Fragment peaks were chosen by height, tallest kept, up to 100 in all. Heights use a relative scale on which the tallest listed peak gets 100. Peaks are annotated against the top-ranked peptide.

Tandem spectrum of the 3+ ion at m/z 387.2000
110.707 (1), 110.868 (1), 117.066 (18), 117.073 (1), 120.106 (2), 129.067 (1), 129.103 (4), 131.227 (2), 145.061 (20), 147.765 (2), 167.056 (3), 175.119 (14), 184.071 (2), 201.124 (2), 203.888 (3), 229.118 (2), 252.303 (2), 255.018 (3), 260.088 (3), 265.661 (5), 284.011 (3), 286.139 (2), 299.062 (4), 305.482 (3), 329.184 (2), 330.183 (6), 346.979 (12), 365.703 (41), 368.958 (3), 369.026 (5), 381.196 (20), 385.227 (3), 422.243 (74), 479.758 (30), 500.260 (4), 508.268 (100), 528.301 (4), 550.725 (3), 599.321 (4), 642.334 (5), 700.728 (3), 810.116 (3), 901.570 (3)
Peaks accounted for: 175.119 [y1 +R], 265.661 [y4++ +QAR], 330.183 [y5++ +E], 365.703 [y6++ +A], 422.243 [y7++ +L], 479.758 [y8++ +D], 508.268 [y9++ +G], 145.061 [b2 +GS], 385.227 [y3-NH3], 642.334 [y5-NH3], 184.071 [b3-H2O], 117.066 [a2], 381.196 [p-H2O+++], 201.124 [int(DL-CO)], 229.118 [int(DL)], 260.088 [int(SGD)], 286.139 [int(GDL)]
Likeliest peptide: GSGDLAEQARR, near certain
Modified residues: none
Calculated mass: 1158.5741 Da
Intensity explained: 81%
Organism: Homo sapiens
Measured neutral mass: 1158.578 Da
Residues whose order the peaks leave open: G1-S2, Q8-R10

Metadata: Biological source: Homo sapiens. The proteins were cleaved with trypsin. Fragment ions were generated by HCD.